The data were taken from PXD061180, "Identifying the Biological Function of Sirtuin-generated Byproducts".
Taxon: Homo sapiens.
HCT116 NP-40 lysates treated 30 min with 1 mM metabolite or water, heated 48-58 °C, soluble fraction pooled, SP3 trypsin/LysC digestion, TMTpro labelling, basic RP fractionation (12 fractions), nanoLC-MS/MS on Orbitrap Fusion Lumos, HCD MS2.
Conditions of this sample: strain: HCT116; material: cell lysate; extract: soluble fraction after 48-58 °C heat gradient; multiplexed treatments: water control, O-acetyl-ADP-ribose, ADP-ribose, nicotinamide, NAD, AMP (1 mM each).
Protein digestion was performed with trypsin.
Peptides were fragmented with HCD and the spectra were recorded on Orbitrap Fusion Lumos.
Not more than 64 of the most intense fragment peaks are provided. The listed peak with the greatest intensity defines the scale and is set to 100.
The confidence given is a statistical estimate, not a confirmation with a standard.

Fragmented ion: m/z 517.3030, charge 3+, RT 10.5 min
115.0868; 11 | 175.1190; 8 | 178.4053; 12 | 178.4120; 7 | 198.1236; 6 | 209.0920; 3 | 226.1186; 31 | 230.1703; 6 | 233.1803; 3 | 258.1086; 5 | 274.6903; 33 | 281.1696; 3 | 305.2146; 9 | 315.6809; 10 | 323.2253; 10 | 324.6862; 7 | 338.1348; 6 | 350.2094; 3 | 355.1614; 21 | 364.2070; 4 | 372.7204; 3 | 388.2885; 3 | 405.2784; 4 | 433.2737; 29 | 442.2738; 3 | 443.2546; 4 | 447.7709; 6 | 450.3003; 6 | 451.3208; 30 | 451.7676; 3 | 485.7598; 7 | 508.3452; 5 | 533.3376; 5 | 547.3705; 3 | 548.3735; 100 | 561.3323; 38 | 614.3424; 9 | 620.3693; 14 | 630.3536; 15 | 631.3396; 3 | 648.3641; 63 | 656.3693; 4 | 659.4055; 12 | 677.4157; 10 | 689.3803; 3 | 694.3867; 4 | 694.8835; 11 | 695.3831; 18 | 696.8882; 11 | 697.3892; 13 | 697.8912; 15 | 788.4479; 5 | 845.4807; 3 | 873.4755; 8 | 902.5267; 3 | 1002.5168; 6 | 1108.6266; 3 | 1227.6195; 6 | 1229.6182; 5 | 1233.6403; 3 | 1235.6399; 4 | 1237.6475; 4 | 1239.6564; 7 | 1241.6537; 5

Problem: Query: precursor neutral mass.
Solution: 1548.887 Da, where the mass equals 3 times (m/z − 1.00728).

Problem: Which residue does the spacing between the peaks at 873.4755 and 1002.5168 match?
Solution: The residue matching the gap of 129.0413 is glutamate (E), residue mass 129.0426.

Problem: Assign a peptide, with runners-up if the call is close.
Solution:
1) [TMTpro]-QQSPQEPK[TMTpro]: good, 90%

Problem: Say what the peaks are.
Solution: y1 = 451.3208; y2 = 548.3735; y2^2+ = 274.6903; y3 = 677.4157; y5 = 902.5267; y5^2+ = 451.7676; b1 = 433.2737; b2 = 561.3323; b3 = 648.3641; b5 = 873.4755; b6 = 1002.5168; y3-H2O = 659.4055; y4-NH3 = 788.4479; y5-NH3^2+ = 443.2546; b3-H2O = 630.3536; b3-NH3 = 631.3396; a1 = 405.2784; a2 = 533.3376; a3 = 620.3693; a5 = 845.4807; int PQ-CO = 198.1236; int PQ = 226.1186; int QE = 258.1086; int PQE = 355.1614; tag ion = 305.2146

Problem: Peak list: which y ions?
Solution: y1, y2, y3 and y5.

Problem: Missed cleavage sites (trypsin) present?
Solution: No missed cleavages.

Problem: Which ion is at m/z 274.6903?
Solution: The ion y2^2+ accounts for m/z 274.6903: the last 2 residues (PK), charge 2+.

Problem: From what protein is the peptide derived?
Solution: LIM domain and actin-binding protein 1 (LIMA1, Q9UHB6), residues 696 to 703.